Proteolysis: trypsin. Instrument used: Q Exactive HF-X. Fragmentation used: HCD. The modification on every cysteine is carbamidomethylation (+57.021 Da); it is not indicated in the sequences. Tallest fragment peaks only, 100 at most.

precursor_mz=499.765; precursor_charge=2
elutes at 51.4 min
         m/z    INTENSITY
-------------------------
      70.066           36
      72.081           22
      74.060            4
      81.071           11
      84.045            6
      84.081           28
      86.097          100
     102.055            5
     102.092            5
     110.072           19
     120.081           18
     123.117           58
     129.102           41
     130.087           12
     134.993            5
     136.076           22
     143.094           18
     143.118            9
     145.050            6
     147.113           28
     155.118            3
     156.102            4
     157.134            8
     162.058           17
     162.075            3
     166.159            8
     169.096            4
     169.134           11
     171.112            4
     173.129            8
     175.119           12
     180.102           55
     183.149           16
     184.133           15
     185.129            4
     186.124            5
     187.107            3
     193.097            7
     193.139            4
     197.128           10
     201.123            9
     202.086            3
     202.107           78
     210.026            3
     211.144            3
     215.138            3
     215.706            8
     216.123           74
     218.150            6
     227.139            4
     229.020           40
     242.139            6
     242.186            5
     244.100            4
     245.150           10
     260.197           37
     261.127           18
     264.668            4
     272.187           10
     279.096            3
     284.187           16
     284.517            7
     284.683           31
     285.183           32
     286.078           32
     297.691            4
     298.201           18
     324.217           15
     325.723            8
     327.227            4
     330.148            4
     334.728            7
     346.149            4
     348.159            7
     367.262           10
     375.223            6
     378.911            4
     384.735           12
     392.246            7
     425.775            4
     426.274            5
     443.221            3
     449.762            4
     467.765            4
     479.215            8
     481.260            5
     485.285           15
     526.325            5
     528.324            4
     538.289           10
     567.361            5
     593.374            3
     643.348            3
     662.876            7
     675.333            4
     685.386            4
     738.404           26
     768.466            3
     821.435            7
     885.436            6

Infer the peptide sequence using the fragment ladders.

The precursor at m/z 499.765 with charge 2+ has a neutral mass of 997.515 Da.

y ladder from the C-terminus, baseline water + proton = 19.018:
y1 147.113: +128.095 = K
y2 260.197: +113.084 = L/I
y3 375.223: +115.026 = D
y4 538.289: +163.066 = Y
y6 738.404: +200.115 = a mass that would fit L/I + S, or T + V
y7 885.436: +147.032 = M(+15.99)
From the final y ion to the whole peptide (MH+): 113.09 = L/I

Take a proton (1.007) as the start and read the b series from the N-terminus:
b2 261.127: +260.120 = a mass that would fit L/I + M(+15.99), or P + Y
b3 348.159: +87.032 = S

Across the two ladders, b 348.159 to the complement of y 538.289: 113.08 = L/I

This spectrum was matched to LM[Oxidation]SIYDLK, which has a computed mass of 997.515 Da. Caveat: nothing in these steps tells L from I.

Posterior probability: 99%
Marked peaks: imm. K-NH3 at 84.081 | imm. L/I at 86.097 | y1-H2O at 129.102 | y1-NH3 at 130.087 | imm. Y at 136.076 | y1 at 147.113 | b2-CH4SO at 197.128 | y2-H2O at 242.186 | y2 at 260.197 | b2 at 261.127 | b3-H2O at 330.148 | b3 at 348.159 | y3 at 375.223 | y7 2+ at 443.221 | precursor-CH4SO 2+ at 467.765 | internal-SIYD at 479.215 | y4 at 538.289 | b6-CH4SO at 675.333 | y6 at 738.404 | y7-CH4SO at 821.435 | y7 at 885.436